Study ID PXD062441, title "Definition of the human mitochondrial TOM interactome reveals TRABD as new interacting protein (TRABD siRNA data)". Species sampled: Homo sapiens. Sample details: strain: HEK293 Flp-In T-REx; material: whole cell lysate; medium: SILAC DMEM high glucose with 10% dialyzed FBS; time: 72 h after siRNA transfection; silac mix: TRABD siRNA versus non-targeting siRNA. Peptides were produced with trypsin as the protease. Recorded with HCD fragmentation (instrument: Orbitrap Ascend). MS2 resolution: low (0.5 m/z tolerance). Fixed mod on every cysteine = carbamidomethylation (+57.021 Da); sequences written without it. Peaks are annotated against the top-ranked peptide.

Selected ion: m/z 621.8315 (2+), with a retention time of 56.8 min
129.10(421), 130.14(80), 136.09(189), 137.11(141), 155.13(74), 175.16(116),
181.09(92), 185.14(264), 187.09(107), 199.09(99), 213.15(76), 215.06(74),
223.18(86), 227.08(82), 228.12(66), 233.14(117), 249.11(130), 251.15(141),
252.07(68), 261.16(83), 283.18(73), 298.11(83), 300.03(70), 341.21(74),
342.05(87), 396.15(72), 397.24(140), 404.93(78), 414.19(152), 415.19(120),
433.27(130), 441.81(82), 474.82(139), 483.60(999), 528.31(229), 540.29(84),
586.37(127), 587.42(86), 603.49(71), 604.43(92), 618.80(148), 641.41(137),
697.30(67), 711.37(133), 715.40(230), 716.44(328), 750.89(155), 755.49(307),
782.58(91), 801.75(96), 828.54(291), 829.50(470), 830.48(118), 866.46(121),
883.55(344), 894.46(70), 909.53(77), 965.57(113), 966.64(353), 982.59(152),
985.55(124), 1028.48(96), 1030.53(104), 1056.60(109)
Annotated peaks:
883.55: y7
755.49: y6
185.14: y1
715.40: b6
528.31: y4
982.59: y8
397.24: y3
641.41: y5
866.46: y7-NH3
233.14: a2
965.57: y8-NH3
1030.53: a9
261.16: b2
298.11: y2
697.30: b6-H2O
Leading candidate: EMVQNLMVLR[Label:13C(6)15N(4)]
Confidence: 99%
Modified residues: a heavy SILAC label on R10
Molecular formula: C46[13C]6H93N11[15N]4O15S2
Monoisotopic mass: 1241.6500 Da
Precursor mass error: -1.2 ppm
Bonds covered: 8 of 9
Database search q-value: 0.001
From protein: Glucose-6-phosphate 1-dehydrogenase (G6PD, P11413)
Species: Homo sapiens
Stretches of unproven order: E1-M2